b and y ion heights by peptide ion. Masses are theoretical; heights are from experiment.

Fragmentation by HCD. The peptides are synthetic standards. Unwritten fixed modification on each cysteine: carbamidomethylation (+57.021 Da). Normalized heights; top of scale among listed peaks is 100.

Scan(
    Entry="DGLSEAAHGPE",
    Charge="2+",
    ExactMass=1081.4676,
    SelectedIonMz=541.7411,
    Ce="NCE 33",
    mz_array=[148.060, 173.056, 245.113, 286.140, 302.135, 373.172, 391.177, 399.175, 419.688, 439.194, 455.717, 468.215, 502.214, 510.231, 573.251, 581.268, 710.310, 781.348, 797.342, 838.369, 910.427, 967.448],
    intensity_array=[16, 16, 16, 13, 16, 8, 4, 3, 1, 51, 3, 18, 2, 20, 1, 36, 30, 2, 100, 4, 6, 5],
    assignment=["y1", "b2", "y2", "b3", "y3", "b4", "b8²⁺", "y8²⁺", "b9²⁺", "y4", "y9²⁺", "b10²⁺", "b5", "y5", "b6", "y6", "y7", "b8", "y8", "b9", "y9", "y10"]
)

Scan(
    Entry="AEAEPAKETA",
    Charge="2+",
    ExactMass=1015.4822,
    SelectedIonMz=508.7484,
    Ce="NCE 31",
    mz_array=[191.103, 201.087, 272.124, 308.669, 401.167, 448.240, 519.277, 616.330, 816.410],
    intensity_array=[10, 100, 41, 17, 7, 14, 6, 84, 15],
    assignment=["y2", "b2", "b3", "y6²⁺", "b4", "y4", "y5", "y6", "y8"]
)

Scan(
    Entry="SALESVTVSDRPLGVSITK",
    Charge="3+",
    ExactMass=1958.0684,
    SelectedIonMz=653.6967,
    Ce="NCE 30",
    mz_array=[147.113, 159.076, 248.160, 272.160, 361.245, 401.203, 448.277, 485.806, 543.319, 586.835, 686.893, 736.428, 779.944, 844.465, 901.007, 1172.663, 1372.779],
    intensity_array=[19, 25, 13, 20, 3, 6, 6, 3, 4, 18, 54, 29, 100, 77, 34, 3, 4],
    assignment=["y1", "b2", "y2", "b3", "y3", "b4", "y4", "y9²⁺", "y10²⁺", "y11²⁺", "y13²⁺", "y14²⁺", "y15²⁺", "y16²⁺", "y17²⁺", "y11", "y13"]
)

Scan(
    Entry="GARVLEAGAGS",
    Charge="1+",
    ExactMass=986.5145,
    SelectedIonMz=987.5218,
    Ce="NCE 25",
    mz_array=[285.167, 384.235, 497.319, 604.294, 626.362, 697.399, 754.421, 825.458],
    intensity_array=[23, 16, 7, 9, 100, 15, 7, 13],
    assignment=["b3", "b4", "b5", "y7", "b6", "b7", "b8", "b9"]
)

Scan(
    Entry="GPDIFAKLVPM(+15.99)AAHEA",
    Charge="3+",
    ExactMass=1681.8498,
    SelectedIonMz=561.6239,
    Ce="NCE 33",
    mz_array=[155.081, 219.098, 270.108, 323.137, 356.156, 365.200, 371.663, 427.194, 498.231, 541.787, 645.266, 729.393, 742.319, 841.387, 842.477, 941.545, 954.471],
    intensity_array=[7, 3, 12, 4, 19, 3, 74, 8, 13, 10, 9, 28, 100, 8, 35, 12, 9],
    assignment=["b2", "y2", "b3", "y6²⁺", "y3", "b7²⁺", "y7²⁺", "y4", "y5", "y10²⁺", "y6", "b7", "y7", "y8", "b8", "b9", "y9"]
)

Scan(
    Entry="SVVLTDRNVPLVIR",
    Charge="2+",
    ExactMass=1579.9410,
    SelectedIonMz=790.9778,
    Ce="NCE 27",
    mz_array=[175.119, 187.108, 286.176, 288.203, 399.260, 483.814, 492.777, 541.304, 597.408, 647.380, 696.477, 697.928, 771.436, 810.520, 885.479, 984.547, 1194.684, 1293.753, 1406.837],
    intensity_array=[29, 8, 10, 4, 4, 100, 3, 5, 15, 6, 3, 3, 2, 7, 4, 14, 3, 6, 16],
    assignment=["y1", "b2", "b3", "y2", "b4", "y8²⁺", "b9²⁺", "b10²⁺", "y5", "b12²⁺", "y6", "y12²⁺", "b7", "y7", "b8", "b9", "b11", "b12", "b13"]
)

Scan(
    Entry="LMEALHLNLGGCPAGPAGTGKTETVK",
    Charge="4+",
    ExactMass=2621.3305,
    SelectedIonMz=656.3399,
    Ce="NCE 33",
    mz_array=[147.113, 245.132, 246.181, 347.229, 374.174, 432.245, 438.574, 445.212, 460.756, 476.271, 491.917, 496.275, 518.286, 544.801, 546.797, 573.312, 575.308, 577.319, 608.830, 643.335, 655.323, 657.357, 689.021, 695.354, 726.716, 737.372, 750.395, 762.436, 765.883, 793.409, 794.393, 808.439, 837.089, 850.935, 851.924, 863.483, 907.957, 920.505, 922.482, 964.499, 991.542, 1035.566, 1088.595, 1092.587, 1145.616, 1149.609, 1216.653, 1309.639, 1313.706],
    intensity_array=[14, 15, 3, 4, 2, 1, 17, 2, 3, 2, 1, 2, 1, 23, 2, 31, 4, 5, 11, 1, 2, 100, 4, 5, 2, 5, 2, 5, 3, 9, 11, 3, 5, 3, 2, 4, 3, 9, 8, 2, 3, 4, 11, 2, 9, 4, 3, 2, 5],
    assignment=["y1", "b2", "y2", "y3", "b3", "y8²⁺", "y14³⁺", "b4", "y9²⁺", "y4", "y15³⁺", "y10²⁺", "b9²⁺", "y11²⁺", "b10²⁺", "y12²⁺", "b11²⁺", "y5", "y13²⁺", "y20³⁺", "b12²⁺", "y14²⁺", "y21³⁺", "b6", "y22³⁺", "y15²⁺", "y23³⁺", "y7", "y16²⁺", "y24³⁺", "y17²⁺", "b7", "y25³⁺", "y18²⁺", "b17²⁺", "y8", "y19²⁺", "y9", "b8", "y20²⁺", "y10", "b9", "y11", "b10", "y12", "b11", "y13", "b12", "y14"]
)

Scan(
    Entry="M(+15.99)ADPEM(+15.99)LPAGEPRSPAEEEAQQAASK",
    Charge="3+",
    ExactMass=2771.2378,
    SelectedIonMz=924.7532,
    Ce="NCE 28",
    mz_array=[147.113, 219.080, 234.145, 305.182, 334.107, 376.219, 431.159, 504.278, 560.202, 629.799, 632.336, 703.373, 707.237, 799.892, 820.322, 832.416, 864.413, 892.924, 928.443, 961.458, 976.969, 988.411, 1033.511, 1090.501, 1107.029, 1161.538, 1171.550, 1174.475, 1220.076, 1258.591, 1277.590, 1313.109, 1598.777],
    intensity_array=[2, 49, 5, 5, 47, 5, 2, 3, 5, 1, 2, 3, 7, 29, 18, 2, 2, 7, 5, 2, 100, 1, 17, 1, 9, 1, 4, 2, 50, 1, 8, 1, 1],
    assignment=["y1", "b2", "y2", "y3", "b3", "y4", "b4", "y5", "b5", "y12²⁺", "y6", "y7", "b6", "y15²⁺", "b7", "y8", "y16²⁺", "y17²⁺", "y18²⁺", "y9", "y19²⁺", "b9", "y20²⁺", "y10", "y21²⁺", "y11", "y22²⁺", "b11", "y23²⁺", "y12", "y24²⁺", "y25²⁺", "y15"]
)

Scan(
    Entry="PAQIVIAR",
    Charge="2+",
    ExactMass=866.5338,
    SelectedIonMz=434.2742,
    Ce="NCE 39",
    mz_array=[169.097, 175.119, 246.156, 297.156, 359.240, 410.240, 458.309, 571.393, 699.451, 770.488],
    intensity_array=[58, 100, 21, 49, 31, 6, 62, 62, 65, 87],
    assignment=["b2", "y1", "y2", "b3", "y3", "b4", "y4", "y5", "y6", "y7"]
)

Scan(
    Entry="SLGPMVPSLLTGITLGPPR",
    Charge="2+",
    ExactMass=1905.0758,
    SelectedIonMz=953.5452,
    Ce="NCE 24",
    mz_array=[175.119, 201.123, 258.145, 272.172, 355.198, 369.224, 426.246, 486.238, 539.330, 585.307, 640.378, 661.396, 682.359, 710.930, 753.462, 769.391, 810.483, 824.976, 853.487, 882.475, 910.029, 911.531, 995.559, 1024.615, 1096.607, 1137.699, 1153.629, 1224.731, 1266.713, 1321.784, 1367.760, 1420.852, 1480.844, 1537.866, 1551.893, 1648.945, 1705.967],
    intensity_array=[1, 1, 1, 1, 1, 3, 4, 5, 1, 30, 3, 4, 1, 2, 1, 1, 3, 9, 11, 2, 1, 4, 1, 5, 1, 1, 1, 2, 1, 100, 1, 4, 1, 1, 1, 1, 1],
    assignment=["y1", "b2", "b3", "y2", "b4", "y3", "y4", "b5", "y5", "b6", "y6", "y13²⁺", "b7", "y14²⁺", "y7", "b8", "y8", "y16²⁺", "y17²⁺", "b9", "y18²⁺", "y9", "b10", "y10", "b11", "y11", "b12", "y12", "b13", "y13", "b14", "y14", "b15", "b16", "y15", "y16", "y17"]
)

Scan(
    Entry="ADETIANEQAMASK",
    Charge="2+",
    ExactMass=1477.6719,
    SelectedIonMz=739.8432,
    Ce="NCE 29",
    mz_array=[147.113, 187.071, 234.145, 305.182, 316.114, 417.162, 436.222, 439.705, 507.260, 530.246, 635.318, 764.361, 844.368, 878.404, 949.441, 1043.464, 1062.525, 1163.573],
    intensity_array=[4, 23, 14, 15, 14, 23, 11, 1, 12, 6, 9, 10, 1, 37, 100, 1, 29, 12],
    assignment=["y1", "b2", "y2", "y3", "b3", "b4", "y4", "y8²⁺", "y5", "b5", "y6", "y7", "b8", "y8", "y9", "b10", "y10", "y11"]
)

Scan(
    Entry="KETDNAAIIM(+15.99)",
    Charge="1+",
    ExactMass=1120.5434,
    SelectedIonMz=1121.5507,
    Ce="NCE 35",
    mz_array=[166.053, 258.145, 279.137, 359.193, 392.221, 463.258, 474.219, 588.262, 648.339, 659.299, 730.337, 763.365, 843.421, 956.505],
    intensity_array=[21, 15, 30, 12, 7, 4, 33, 16, 2, 39, 82, 1, 100, 35],
    assignment=["y1", "b2", "y2", "b3", "y3", "y4", "b4", "b5", "y6", "b6", "b7", "y7", "b8", "b9"]
)

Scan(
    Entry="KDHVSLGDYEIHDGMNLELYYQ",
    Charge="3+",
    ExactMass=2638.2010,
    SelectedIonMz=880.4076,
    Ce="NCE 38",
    mz_array=[147.076, 244.129, 310.140, 381.188, 480.257, 567.289, 680.373, 697.839, 755.352, 783.863, 828.414, 849.383, 852.421, 906.404, 962.947, 1027.468, 1144.527, 1257.611],
    intensity_array=[100, 13, 40, 13, 15, 6, 5, 5, 8, 8, 3, 6, 5, 19, 5, 4, 8, 3],
    assignment=["y1", "b2", "y2", "b3", "b4", "b5", "b6", "b12²⁺", "b13²⁺", "b14²⁺", "y6", "b15²⁺", "b8", "b16²⁺", "b17²⁺", "b18²⁺", "b10", "b11"]
)

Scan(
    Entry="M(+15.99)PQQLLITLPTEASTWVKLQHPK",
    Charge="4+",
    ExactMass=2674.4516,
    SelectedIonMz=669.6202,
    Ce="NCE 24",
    mz_array=[244.166, 541.295, 578.989, 614.297, 647.867, 712.388, 727.381, 762.912, 811.438, 811.438, 840.465, 867.981, 918.504, 941.512, 975.046],
    intensity_array=[5, 29, 2, 5, 2, 4, 11, 5, 100, 100, 7, 5, 7, 7, 3],
    assignment=["y2", "y14³⁺", "y15³⁺", "b5", "y11²⁺", "y12²⁺", "b6", "y13²⁺", "b21³⁺", "y14²⁺", "b7", "y15²⁺", "y16²⁺", "b8", "y17²⁺"]
)